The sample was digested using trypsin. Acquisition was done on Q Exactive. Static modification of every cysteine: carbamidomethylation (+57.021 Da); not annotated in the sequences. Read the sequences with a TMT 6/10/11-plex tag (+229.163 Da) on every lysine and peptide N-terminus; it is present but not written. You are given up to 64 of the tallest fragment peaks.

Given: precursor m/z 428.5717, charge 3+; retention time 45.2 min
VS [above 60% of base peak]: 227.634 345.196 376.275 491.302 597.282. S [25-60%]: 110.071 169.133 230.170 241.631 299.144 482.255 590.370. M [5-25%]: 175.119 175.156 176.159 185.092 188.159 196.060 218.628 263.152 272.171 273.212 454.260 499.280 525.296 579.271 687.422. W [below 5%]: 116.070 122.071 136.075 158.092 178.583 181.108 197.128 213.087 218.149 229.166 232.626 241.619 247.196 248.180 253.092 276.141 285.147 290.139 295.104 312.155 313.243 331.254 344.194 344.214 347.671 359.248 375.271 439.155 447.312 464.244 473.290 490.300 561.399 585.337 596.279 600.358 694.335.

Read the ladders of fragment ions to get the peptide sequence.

Precursor at m/z 428.5717 and 3+, hence neutral mass 1282.693 Da.

Starting from water plus a proton (19.018), the y series reads from the C-terminus:
y1 376.275: +357.257 = K(+229.16)
y2 491.302: +115.027 = D
y3 590.370: +99.068 = V
y4 687.422: +97.052 = P
Whole peptide (MH+) minus the last y ion: 596.28 = a gap (residues unknown)

b series, read from the N-terminus, starting from a proton (1.007):
b1 345.196: +344.189 = D with the terminal +229.16
b2 482.255: +137.059 = H
b3 597.282: +115.027 = D
b4 694.335: +97.053 = P
Going from the last b ion to the whole peptide (MH+ minus water): 571.35 = a gap (residues unknown)

We match the spectrum to DHDPVDK, calculated mass 1282.692 Da.

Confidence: 0.99
Ion assignments: 491.302 [y2]; 345.196 [b1]; 597.282 [b3]; 376.275 [y1]; 110.071 [immonium H]; 230.170 [whole tag]; 169.133 [internal PV-CO]; 241.631 [b2^2]; 299.144 [b3^2]; 482.255 [b2]; 590.370 [y3]; 454.260 [a2]; 687.422 [y4]; 185.092 [internal DP-CO]; 579.271 [b3-H2O]; 197.128 [internal PV]; 253.092 [internal HD]; 213.087 [internal DP]; 347.671 [b4^2]; 312.155 [internal DPV]; 473.290 [y2-H2O]; 290.139 [b3-H2O^2]; 344.214 [y4^2]; 232.626 [b2-H2O^2]; 464.244 [b2-H2O]; 359.248 [y1-NH3]; 694.335 [b4]